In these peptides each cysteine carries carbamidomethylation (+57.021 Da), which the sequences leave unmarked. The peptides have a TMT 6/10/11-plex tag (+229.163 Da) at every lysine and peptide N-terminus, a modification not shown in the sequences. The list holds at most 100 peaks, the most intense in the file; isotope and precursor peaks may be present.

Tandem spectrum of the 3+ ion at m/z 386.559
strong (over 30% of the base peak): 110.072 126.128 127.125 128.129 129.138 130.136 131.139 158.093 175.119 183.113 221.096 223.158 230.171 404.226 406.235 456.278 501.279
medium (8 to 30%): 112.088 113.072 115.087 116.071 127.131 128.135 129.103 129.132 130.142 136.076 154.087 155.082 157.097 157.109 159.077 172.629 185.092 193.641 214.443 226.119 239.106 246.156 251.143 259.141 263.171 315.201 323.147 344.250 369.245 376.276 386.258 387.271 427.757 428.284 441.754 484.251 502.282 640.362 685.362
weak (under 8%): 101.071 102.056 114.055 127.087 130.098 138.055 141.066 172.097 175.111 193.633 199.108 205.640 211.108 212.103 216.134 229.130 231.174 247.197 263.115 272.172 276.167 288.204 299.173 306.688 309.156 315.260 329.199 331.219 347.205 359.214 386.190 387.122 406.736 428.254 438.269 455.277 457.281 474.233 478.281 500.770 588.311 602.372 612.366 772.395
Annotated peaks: y1 175.119 | y2 276.167 | y3 347.205 | y4 404.226 | y5 501.279 | y5²⁺ 251.143 | y6 588.311 | y7 685.362 | y8 772.395 | b1²⁺ 193.641 | b4²⁺ 329.199 | b6²⁺ 406.235 | b7²⁺ 441.754 | y1-H2O 157.109 | y1-NH3 158.093 | y2-NH3 259.141 | y5-NH3 484.251 | b2-NH3 456.278 | b4-NH3 640.362 | int. PGA 226.119 | imm R-NH3 112.088 | whole tag 230.171 | reporter ion 126.128 | reporter ion 127.125 | reporter ion 127.131 | reporter ion 128.129 | reporter ion 128.135 | reporter ion 129.132 | reporter ion 129.138 | reporter ion 130.136 | reporter ion 130.142 | reporter ion 131.139 | whole tag+i 231.174 | b6²⁺+i 406.736 | b2-NH3+i 457.281 | y5+i 502.282
Putative peptide: RSPSPGATR [99%]
Formula: C45[13C]4H85N16[15N]O15 | Calculated mass: 1156.6516 Da | Share of listed intensity explained: 55% | Bonds covered: 8 of 8 | From protein: Striated muscle-specific serine/threonine-protein kinase (Speg, Q62407) | Location: 2049-2057 | Organism: Mus musculus | Precursor neutral mass: 1156.655 Da | Residues the ladder does not order: none

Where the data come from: The material is from Mus musculus. Conditions of this sample: material: skeletal muscle. The enzyme used for digestion was trypsin. Measurements were performed with Q Exactive HF as the instrument.